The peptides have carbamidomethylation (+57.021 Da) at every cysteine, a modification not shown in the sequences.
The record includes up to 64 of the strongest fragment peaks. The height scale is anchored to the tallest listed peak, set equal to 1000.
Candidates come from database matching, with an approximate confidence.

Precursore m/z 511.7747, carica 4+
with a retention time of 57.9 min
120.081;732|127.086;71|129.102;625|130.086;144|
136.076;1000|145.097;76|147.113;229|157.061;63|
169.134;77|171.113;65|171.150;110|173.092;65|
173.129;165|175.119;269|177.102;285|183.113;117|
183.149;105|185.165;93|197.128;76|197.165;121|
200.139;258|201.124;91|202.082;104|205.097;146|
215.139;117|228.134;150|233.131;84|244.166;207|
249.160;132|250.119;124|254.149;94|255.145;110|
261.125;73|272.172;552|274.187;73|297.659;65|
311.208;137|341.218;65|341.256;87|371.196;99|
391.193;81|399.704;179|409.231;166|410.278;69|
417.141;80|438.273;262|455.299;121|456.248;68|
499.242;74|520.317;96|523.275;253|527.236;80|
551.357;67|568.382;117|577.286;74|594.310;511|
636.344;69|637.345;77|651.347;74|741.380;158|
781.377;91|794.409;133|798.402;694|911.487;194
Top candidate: KVINLSSNNYLGFANHPR
Confidence: firm
Formula: C91H142N28O26; Calculated monoisotopic mass: 2043.0650 Da; Precursor error: +2.3 ppm; Backbone bonds with an ion: 11 of 17; From protein: 8-amino-7-oxononanoate synthase (TDE_2194, Q73KM3); Measured neutral mass: 2043.070 Da
Peak labels: Y immonium (136.076), F immonium (120.081), y7 (798.402), y2 (272.172), y5 (594.310), int(GF-CO) (177.102), y1 (175.119), b4-NH3 (438.273), int(IN-CO) (200.139), y4 (523.275), y8 (911.487), y7++ (399.704), y3 (409.231), int(LS-CO) (173.129), y6 (741.380), int(IN) (228.134), int(GF) (205.097), b4 (455.299), int(LS-H2O) (183.113), b5 (568.382), y2-NH3 (255.145), int(SN) (202.082), y6++ (371.196), y7-NH3 (781.377), int(LS) (201.124), b3 (341.256), y7-NH3++ (391.193), y5-NH3 (577.286), y8++ (456.248), b5-NH3 (551.357), int(INL) (341.218), int(LG) (171.113), y5++ (297.659)

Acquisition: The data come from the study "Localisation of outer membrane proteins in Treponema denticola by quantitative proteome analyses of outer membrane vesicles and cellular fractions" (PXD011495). The sample originates from Treponema denticola ATCC 35405. Conditions of this sample: strain: ATCC 35405. Protease used: trypsin. For these measurements the instrument was Q Exactive and fragmentation was done by HCD.